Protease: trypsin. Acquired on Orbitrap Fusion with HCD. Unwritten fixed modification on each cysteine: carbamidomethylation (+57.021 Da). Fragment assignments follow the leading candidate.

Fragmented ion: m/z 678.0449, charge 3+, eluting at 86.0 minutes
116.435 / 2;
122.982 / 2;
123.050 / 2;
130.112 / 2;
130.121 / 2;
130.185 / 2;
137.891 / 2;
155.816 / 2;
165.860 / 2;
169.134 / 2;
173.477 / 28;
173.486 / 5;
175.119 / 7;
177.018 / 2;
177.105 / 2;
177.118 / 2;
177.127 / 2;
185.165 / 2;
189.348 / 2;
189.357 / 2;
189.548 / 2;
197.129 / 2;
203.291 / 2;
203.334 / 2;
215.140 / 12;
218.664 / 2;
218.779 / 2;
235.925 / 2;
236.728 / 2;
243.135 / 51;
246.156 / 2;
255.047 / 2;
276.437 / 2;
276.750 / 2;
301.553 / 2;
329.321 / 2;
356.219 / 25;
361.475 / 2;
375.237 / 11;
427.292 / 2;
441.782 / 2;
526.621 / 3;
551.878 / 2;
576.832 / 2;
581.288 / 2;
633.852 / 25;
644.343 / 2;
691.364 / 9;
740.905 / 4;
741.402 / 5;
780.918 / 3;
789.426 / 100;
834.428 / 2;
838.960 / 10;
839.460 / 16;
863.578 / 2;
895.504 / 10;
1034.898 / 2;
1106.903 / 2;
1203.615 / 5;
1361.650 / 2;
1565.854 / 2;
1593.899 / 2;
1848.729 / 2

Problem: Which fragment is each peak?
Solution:
169.13  int(VP-28)
175.12  y(1)
197.13  int(VP)
215.14  a(2)
243.14  b(2)
356.22  b(3)
375.24  y(3)
576.83  y(11)(2+)
633.85  y(12)(2+)
644.34  y(6)
691.36  y(13)(2+)
740.91  y(14)(2+)
741.40  y(14)(2+) 13C
780.92  y(15)-17(2+)
789.43  y(15)(2+)
838.96  y(16)(2+)
839.46  y(16)(2+) 13C
895.50  y(17)(2+)

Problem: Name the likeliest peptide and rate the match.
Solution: LEIVPVDNPLAARPGDTVR (very high)

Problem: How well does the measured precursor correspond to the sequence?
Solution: Calc. m/z 678.0444, error +0.8 ppm.